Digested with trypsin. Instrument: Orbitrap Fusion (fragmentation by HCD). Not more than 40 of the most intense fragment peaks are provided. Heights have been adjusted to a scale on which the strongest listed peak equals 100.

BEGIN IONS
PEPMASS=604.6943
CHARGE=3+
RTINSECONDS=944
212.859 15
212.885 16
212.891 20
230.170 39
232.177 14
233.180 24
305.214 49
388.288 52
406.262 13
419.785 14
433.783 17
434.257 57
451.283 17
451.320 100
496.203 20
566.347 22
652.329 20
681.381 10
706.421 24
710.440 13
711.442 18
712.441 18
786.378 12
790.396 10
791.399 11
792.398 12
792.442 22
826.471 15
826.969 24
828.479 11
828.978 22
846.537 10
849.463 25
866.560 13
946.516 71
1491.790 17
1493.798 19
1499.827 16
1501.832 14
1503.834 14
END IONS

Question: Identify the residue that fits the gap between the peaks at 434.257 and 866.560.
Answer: The residue matching the gap of 432.303 is lysine (K) with a TMTpro tag, residue mass 432.302.

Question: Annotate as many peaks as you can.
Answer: y1 +K[TMTpro] 451.320, y2 +D 566.347, y4 +PE 792.442, y5 +G 849.463, y6 +P 946.516, b1 +[TMTpro]-E 434.257, b2 +K[TMTpro] 866.560, b2++ 433.783, b7++ 681.381, a1 406.262, internal PGPED 496.203, intact tag 305.214

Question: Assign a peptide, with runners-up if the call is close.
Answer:
#1 [TMTpro]-EK[TMTpro]PGPEDK[TMTpro] (almost certain)

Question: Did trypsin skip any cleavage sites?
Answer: No missed cleavages.

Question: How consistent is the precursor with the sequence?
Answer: The mass error is 0.0 ppm, as the calculated m/z is 604.6943.

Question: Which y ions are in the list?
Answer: y1, y2, y4, y5 and y6.

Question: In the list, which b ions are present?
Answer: b1, b2 and b7.